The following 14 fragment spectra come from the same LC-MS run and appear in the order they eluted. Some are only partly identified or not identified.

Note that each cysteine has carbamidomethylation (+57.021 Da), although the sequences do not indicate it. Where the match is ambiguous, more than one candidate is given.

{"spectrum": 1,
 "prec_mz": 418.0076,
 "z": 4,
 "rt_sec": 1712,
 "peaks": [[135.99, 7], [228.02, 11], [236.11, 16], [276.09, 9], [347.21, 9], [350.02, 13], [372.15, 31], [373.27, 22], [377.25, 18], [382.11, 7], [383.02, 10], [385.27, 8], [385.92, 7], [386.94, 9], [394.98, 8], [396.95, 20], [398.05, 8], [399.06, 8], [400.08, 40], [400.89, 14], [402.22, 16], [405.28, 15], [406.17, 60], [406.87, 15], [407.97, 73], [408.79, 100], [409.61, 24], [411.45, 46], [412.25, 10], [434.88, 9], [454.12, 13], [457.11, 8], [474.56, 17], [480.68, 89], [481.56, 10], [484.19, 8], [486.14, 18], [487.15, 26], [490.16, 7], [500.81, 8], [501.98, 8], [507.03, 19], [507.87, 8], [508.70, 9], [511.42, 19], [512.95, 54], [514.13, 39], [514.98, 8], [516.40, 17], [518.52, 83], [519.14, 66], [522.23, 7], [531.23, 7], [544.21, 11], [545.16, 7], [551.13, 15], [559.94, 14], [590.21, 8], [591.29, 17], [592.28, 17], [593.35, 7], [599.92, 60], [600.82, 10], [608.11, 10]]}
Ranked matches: {"KPEVPPPKVPEVPKK": "99%"}
Chemical formula: C79H133N19O20
Order not shown by the fragments: K1-V4, P7-E11, P13-K15
Peak labels: y3 at 372.15, y11+++ at 406.17, y9++ at 511.42, y10++ at 559.94, b11++ at 599.92

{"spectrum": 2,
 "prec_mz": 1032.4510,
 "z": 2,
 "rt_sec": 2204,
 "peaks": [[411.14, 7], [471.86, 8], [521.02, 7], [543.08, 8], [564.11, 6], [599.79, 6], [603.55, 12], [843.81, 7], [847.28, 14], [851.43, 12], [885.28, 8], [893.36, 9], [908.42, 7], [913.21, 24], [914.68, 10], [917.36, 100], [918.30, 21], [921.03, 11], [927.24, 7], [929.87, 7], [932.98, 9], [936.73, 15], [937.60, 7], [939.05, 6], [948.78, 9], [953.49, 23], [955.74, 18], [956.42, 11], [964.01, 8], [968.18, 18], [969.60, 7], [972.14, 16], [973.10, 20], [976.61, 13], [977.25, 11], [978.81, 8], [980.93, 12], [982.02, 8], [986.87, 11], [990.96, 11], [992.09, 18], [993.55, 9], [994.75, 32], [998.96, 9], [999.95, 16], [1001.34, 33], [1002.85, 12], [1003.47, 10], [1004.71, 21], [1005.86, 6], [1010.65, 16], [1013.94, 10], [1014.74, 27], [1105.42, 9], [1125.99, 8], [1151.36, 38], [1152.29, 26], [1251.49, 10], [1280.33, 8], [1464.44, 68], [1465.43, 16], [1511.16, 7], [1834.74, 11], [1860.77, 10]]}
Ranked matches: {"ETPGSQPSEPCSGFPSSQGK": "90%"}
Chemical formula: C85H130N24O34S
Order not shown by the fragments: P3-S5, P7-S8, P10-Q18, G19-K20
Peak labels: b5 at 471.86, a9 at 885.28, y18-H2O++ at 908.42, b9 at 913.21, y18++ at 917.36, y19++ at 968.18, y11 at 1151.36, y12 at 1280.33, y14 at 1464.44, y14 isotope at 1465.43, b18 at 1860.77

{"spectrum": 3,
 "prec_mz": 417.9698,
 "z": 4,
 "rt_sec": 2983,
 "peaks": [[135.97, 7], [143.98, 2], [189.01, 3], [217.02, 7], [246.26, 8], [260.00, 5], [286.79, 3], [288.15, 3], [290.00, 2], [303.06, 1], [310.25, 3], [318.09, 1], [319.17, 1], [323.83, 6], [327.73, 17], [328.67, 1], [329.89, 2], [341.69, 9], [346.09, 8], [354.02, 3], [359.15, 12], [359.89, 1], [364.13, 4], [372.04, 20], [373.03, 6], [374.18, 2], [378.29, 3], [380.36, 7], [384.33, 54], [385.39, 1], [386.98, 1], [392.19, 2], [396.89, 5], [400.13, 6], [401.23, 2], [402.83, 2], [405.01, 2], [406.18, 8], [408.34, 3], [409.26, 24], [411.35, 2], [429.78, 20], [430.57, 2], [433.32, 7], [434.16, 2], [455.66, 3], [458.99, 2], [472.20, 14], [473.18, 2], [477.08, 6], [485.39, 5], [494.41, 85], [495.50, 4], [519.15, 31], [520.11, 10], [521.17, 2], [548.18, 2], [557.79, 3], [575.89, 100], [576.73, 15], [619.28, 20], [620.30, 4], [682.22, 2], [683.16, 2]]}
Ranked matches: {"KDAGFYEVILKDDR": "99%"}
Chemical formula: C75H117N19O24
Order not shown by the fragments: K1-G4, V8-D12, D13-R14
Peak labels: immonium Y at 135.97, y2 at 290.00, b6++ at 341.69, b4 at 372.04, b4 isotope at 373.03, y9+++ at 384.33, b7++ at 406.18, y7++ at 429.78, y8++ at 494.41, b5 at 519.15, b5 isotope at 520.11, y9++ at 575.89, b6 at 682.22

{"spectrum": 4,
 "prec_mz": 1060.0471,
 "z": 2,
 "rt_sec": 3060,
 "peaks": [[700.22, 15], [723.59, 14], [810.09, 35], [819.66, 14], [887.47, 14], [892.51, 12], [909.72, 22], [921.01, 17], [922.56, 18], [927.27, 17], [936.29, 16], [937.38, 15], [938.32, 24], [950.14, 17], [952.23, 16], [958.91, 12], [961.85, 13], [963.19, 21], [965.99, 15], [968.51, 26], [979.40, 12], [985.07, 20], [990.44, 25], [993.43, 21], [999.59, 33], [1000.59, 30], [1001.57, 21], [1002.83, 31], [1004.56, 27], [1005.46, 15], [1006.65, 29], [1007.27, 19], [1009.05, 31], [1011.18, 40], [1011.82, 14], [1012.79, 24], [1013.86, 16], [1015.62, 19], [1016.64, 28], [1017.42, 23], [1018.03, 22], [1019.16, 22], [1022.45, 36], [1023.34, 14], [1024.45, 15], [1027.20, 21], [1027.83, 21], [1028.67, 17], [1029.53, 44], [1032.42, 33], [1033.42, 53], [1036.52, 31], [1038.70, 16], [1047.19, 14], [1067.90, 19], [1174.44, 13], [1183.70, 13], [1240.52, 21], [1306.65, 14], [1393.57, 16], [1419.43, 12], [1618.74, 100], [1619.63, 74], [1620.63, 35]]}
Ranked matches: {"NVSSLPGASGPSDLHPYPVPK": "90%"}
Chemical formula: C95H147N25O30
Order not shown by the fragments: V2-L5, P6-A8, G10-H15, P16-K21
Peak labels: y6 at 700.22, y16++ at 810.09, y20++ at 1002.83, b12-H2O at 1036.52, y12 at 1306.65, y13 at 1393.57, y16 at 1618.74, y16 isotope at 1619.63

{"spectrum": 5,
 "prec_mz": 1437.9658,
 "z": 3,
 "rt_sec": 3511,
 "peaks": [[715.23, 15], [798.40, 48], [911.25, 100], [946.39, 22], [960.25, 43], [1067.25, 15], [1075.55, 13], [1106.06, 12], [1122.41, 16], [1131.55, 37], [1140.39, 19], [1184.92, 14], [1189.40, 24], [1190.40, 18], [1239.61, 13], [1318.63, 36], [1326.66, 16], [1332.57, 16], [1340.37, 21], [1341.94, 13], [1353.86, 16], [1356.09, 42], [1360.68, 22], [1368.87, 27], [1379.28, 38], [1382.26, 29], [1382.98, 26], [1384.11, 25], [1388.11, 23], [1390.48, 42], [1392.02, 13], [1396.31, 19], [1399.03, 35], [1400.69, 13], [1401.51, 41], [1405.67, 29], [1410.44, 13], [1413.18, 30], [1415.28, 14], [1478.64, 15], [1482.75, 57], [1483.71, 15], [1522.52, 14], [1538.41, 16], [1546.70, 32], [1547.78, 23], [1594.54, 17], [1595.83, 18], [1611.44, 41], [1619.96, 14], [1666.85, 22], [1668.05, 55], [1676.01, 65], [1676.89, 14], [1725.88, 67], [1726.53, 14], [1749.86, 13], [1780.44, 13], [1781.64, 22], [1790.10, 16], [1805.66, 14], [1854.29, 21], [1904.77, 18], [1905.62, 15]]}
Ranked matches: {"VEDSSANEEYEPELITNKLKWECNDAEGEFYNMTEK": "60%"}
Peak labels: y19+++ at 798.40, y11 at 1318.63, b12-H2O at 1332.57, y22++ at 1360.68, y26++ at 1594.54, y27++ at 1676.01, y29++ at 1805.66

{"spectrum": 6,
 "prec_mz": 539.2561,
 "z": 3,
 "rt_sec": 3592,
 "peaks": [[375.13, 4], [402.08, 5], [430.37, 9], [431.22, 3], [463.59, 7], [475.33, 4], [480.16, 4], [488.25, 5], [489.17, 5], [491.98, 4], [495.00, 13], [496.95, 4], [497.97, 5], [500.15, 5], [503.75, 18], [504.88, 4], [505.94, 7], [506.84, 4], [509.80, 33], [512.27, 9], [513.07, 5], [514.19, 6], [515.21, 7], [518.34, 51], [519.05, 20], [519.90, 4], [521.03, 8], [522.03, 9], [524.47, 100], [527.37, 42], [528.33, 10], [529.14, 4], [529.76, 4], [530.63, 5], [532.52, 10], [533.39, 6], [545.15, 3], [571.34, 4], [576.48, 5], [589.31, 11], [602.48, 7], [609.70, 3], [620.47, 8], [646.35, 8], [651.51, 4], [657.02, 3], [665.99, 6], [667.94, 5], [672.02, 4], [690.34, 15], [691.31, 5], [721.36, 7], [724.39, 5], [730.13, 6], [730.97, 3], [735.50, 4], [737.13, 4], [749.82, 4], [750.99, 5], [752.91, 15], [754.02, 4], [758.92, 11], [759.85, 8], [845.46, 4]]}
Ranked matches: {"VGEEGLNAGVEAGEER": "70%"}
Peak labels: y6 at 690.34, y6 isotope at 691.31, y15++ at 758.92

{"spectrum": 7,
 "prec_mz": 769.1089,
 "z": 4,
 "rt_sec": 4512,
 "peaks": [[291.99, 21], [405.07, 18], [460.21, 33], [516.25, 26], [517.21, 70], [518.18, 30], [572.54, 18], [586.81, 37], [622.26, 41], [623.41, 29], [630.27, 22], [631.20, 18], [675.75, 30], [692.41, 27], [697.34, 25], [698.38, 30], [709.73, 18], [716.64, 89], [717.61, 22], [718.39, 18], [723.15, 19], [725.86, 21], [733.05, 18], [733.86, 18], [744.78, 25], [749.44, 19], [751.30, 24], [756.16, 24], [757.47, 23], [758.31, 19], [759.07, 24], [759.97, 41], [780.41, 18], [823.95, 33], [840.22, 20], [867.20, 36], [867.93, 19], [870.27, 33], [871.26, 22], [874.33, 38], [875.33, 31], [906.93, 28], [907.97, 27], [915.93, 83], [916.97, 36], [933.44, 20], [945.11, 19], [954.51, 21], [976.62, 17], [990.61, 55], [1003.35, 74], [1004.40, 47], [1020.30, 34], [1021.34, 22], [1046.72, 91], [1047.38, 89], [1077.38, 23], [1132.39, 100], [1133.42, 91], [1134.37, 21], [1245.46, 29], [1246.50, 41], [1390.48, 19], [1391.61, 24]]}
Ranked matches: {"MKEEEVEALLAGQEDSNGCINYEAFVK": "90%"}
Chemical formula: C131H205N33O48S2
Order not shown by the fragments: M1-L10, G12-E14, D15-G18, C19-I20, Y22-K27
Peak labels: y9++ at 572.54, b10++ at 586.81, b11++ at 622.26, b5-NH3 at 630.27, y6 at 756.16, y13++ at 759.07, y7 at 870.27, y7 isotope at 871.26, y16-H2O++ at 906.93, y16++ at 915.93

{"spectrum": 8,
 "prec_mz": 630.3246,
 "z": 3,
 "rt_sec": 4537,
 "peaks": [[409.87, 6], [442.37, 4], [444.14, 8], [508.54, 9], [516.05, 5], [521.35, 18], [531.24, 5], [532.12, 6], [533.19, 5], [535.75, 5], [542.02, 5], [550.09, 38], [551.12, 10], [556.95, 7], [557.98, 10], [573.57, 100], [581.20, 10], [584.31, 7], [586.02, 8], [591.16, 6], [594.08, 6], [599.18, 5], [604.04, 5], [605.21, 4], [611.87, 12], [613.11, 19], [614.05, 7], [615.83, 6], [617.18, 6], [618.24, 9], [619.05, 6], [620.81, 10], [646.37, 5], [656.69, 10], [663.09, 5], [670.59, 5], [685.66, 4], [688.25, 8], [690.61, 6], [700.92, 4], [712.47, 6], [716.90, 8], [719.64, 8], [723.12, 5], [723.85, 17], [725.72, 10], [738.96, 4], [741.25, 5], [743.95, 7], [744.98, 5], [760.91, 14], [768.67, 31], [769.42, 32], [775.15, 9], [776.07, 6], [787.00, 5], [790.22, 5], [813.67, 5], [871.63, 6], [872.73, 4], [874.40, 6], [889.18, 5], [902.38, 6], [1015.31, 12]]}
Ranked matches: {"AEINEMTIIVEDSPLSK": "90%"}
Chemical formula: C81H137N19O30S
Order not shown by the fragments: A1-M6, T7-I8, E11-D12, P14-K17
Peak labels: y4 at 444.14, b9++ at 508.54, y5 at 531.24, b10++ at 557.98, b11-H2O++ at 613.11, b6 at 688.25, y7 at 775.15, y7 isotope at 776.07, y8 at 874.40, b8 at 902.38, b9 at 1015.31

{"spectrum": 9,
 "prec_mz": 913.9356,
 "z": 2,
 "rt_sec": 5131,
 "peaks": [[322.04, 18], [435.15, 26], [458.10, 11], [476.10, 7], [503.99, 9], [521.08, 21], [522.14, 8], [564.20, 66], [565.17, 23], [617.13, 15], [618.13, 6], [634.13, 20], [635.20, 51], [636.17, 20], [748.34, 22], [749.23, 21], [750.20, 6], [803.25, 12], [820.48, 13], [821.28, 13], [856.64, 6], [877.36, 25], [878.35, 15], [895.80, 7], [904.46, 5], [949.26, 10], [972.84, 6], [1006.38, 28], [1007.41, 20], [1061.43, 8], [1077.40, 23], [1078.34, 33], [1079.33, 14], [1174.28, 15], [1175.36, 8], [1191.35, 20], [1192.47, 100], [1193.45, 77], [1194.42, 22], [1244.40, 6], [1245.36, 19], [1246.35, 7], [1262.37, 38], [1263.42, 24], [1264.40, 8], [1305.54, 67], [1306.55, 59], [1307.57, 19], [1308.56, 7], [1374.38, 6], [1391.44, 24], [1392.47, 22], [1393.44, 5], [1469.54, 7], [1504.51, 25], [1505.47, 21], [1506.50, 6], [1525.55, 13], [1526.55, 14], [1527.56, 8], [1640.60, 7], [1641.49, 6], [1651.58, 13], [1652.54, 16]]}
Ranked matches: {"NADGYIDAEELAEIFR with an M+1 precursor": "90%", "ELYEIETAQWEIM(ox)R": "5%"}
Chemical formula: C80H120N20O29
Order not shown by the fragments: G4-Y5
Peak labels for the first candidate: y2 at 322.04, y3 at 435.15, b5-NH3 or y8++ at 503.99, b5 at 521.08, b5 isotope at 522.14, y4 at 564.20, y4 isotope at 565.17, b6-NH3 at 617.13, b6 at 634.13, y5 at 635.20, y5 isotope at 636.17, y6 at 748.34, b7 at 749.23, b7 isotope at 750.20, b8-NH3 at 803.25, y15++ at 856.64, y7 at 877.36, y7 isotope at 878.35, precursor-H2O++ at 904.46, b9 at 949.26, y8 at 1006.38, y8 isotope at 1007.41, b10-NH3 at 1061.43, y9 at 1077.40, b10 at 1078.34, b10 isotope at 1079.33, b11-NH3 at 1174.28, b11-NH3 isotope at 1175.36, b11 at 1191.35, y10 at 1192.47, y10 isotope at 1193.45, b12-H2O at 1244.40, b12-NH3 at 1245.36, b12-NH3 isotope at 1246.35, b12 at 1262.37, b12 isotope at 1263.42, y11 at 1305.54, y11 isotope at 1306.55, b13-NH3 at 1374.38, b13 at 1391.44, b13 isotope at 1392.47, b14 at 1504.51, b14 isotope at 1505.47, y13 at 1525.55, y13 isotope at 1526.55, y14 at 1640.60, y14 isotope at 1641.49, b15 at 1651.58

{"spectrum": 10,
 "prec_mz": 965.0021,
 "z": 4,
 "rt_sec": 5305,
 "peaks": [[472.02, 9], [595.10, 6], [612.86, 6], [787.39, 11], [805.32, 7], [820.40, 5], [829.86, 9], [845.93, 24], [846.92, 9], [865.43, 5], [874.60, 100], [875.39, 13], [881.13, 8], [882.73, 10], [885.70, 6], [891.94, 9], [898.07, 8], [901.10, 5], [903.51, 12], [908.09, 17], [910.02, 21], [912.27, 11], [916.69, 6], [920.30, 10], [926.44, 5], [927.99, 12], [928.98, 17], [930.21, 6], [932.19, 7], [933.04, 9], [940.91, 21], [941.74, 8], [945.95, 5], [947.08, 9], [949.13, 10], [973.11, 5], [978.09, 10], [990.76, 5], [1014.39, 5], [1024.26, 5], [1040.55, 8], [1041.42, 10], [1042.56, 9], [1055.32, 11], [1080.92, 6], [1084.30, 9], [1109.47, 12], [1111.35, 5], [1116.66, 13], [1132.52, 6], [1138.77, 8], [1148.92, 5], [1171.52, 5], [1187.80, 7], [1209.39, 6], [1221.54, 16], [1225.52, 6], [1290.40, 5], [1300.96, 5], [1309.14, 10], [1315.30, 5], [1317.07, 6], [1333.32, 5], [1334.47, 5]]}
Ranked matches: {"AENPLGSASAAAALVVDSDAEVAGPPGTSTATLLAHLQQR": "90%"}
Chemical formula: C164H270N48O59
Order not shown by the fragments: A1-A12, A13-A20, E21-V22, P25-L33, L34-R40
Peak labels: y7 at 865.43, y17++ at 874.60, y18++ at 910.02, y20++ at 1024.26, b12 at 1040.55, b24++ at 1084.30

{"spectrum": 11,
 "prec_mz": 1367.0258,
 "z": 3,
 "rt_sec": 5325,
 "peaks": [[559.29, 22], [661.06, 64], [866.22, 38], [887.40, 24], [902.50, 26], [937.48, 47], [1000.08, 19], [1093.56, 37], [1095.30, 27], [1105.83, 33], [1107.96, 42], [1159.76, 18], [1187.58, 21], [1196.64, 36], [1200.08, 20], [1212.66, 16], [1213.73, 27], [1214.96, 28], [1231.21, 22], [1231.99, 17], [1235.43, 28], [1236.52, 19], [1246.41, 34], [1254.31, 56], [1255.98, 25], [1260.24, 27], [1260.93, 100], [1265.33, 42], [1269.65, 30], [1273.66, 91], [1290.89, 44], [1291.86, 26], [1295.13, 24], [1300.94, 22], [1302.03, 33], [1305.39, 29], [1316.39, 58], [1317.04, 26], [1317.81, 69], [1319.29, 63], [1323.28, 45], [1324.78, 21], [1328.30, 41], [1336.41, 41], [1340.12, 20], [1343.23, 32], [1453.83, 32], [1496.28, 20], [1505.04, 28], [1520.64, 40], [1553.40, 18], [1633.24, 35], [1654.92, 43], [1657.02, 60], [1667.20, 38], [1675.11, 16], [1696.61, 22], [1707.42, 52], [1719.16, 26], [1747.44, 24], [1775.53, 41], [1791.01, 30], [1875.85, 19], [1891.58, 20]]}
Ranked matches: {"LLYECNPVAYIIEQAGGMATTGTQPVLDVKPESIHQR": "90%"}
Chemical formula: C180H288N48O57S2
Order not shown by the fragments: L1-E4, C5-A9, Y10-I11, I12-E13, Q14-G17, M18-T21, G22-P25, V26-D28, P31-R37
Peak labels: b5-H2O or y11++ at 661.06, y7 at 866.22, y16++ at 902.50, y9 at 1093.56, y24++ at 1260.93, y25-NH3++ or y25-H2O++ at 1317.04, b11 at 1336.41, b25++ at 1340.12, y28++ at 1520.64, b29++ at 1553.40, y33++ at 1791.01, b17 at 1891.58

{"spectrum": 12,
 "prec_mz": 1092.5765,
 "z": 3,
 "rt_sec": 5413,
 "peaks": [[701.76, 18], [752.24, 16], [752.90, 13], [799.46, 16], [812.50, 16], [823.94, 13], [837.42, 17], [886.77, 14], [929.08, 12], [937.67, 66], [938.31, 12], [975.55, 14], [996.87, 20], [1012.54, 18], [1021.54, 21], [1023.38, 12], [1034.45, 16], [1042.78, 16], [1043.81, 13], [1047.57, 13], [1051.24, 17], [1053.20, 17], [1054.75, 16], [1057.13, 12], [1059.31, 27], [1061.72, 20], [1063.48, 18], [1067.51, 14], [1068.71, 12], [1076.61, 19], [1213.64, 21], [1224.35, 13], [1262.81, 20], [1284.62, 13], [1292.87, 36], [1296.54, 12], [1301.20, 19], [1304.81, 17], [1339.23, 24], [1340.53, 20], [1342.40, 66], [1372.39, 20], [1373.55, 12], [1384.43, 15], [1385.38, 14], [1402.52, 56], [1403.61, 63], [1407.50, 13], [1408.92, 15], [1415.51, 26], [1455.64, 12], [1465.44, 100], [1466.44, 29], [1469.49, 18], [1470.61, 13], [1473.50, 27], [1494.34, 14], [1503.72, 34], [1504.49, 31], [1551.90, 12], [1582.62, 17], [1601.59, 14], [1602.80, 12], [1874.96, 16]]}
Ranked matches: {"CFTELFVKEPPVLIVTPLEDQQVFVGDR": "90%"}
Chemical formula: C151H235N35O44S
Order not shown by the fragments: C1-E9, P10-I14, P17-L18, D20-Q22, F24-V25, G26-R28
Peak labels: b14++ at 837.42, b16++ at 937.67, b18++ at 1042.78, y19++ at 1061.72, y9 at 1063.48, b22++ at 1292.87, b23++ at 1342.40, y12 at 1402.52, b25++ at 1465.44, y13 at 1503.72

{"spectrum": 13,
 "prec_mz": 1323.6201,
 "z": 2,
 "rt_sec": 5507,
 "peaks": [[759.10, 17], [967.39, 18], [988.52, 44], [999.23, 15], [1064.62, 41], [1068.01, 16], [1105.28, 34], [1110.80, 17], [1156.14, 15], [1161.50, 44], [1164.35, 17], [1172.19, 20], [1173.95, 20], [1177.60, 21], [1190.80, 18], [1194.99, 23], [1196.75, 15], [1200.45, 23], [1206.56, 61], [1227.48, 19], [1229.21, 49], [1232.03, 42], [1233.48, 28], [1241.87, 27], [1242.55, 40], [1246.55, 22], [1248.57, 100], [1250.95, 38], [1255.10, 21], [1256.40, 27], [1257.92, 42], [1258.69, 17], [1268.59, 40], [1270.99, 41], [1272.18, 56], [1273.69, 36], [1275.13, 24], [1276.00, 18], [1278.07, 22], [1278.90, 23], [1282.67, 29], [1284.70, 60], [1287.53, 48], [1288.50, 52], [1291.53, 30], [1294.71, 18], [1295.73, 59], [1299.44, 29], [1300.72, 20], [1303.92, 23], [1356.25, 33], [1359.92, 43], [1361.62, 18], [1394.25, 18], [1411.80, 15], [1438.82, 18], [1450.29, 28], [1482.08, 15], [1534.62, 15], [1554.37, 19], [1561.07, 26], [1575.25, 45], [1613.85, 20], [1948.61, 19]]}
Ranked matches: {"FFAFWGQDLNTLTTPLECGGESR": "60%", "VFSENMCGLSEDATMTKESAVIAR": "15%"}
Peak labels for the first candidate: b8 at 999.23, y10 at 1105.28, y11 at 1206.56, y14 at 1534.62

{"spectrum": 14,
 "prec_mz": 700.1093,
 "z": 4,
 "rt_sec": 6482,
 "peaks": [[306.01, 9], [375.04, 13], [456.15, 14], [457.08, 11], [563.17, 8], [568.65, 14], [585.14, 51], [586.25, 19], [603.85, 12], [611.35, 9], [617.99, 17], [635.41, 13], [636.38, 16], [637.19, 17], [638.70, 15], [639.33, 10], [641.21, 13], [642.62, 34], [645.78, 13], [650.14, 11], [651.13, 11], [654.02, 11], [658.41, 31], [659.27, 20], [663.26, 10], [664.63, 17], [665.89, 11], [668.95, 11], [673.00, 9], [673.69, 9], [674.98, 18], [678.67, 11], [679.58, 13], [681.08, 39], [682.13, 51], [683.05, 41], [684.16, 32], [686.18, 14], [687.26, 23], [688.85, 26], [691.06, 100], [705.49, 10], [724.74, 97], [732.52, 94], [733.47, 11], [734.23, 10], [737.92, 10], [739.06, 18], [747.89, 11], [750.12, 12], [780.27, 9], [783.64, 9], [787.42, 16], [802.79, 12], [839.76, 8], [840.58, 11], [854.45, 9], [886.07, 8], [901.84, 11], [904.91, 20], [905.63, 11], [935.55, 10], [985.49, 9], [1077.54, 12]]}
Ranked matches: {"VFQSNANYAENFIQSIVSTVEPALR": "90%"}
Chemical formula: C125H193N33O40
Order not shown by the fragments: V1-E10, N11-I13, Q14-V20, P22-R25
Peak labels: y4 at 456.15, b10++ at 563.17, y5 at 585.14, y5 isotope at 586.25, b13++ at 750.12, y8-H2O at 854.45

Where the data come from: For digestion, trypsin was used. Note that fragmentation was by CID. Low-resolution MS/MS; allow 0.5 m/z on fragment masses.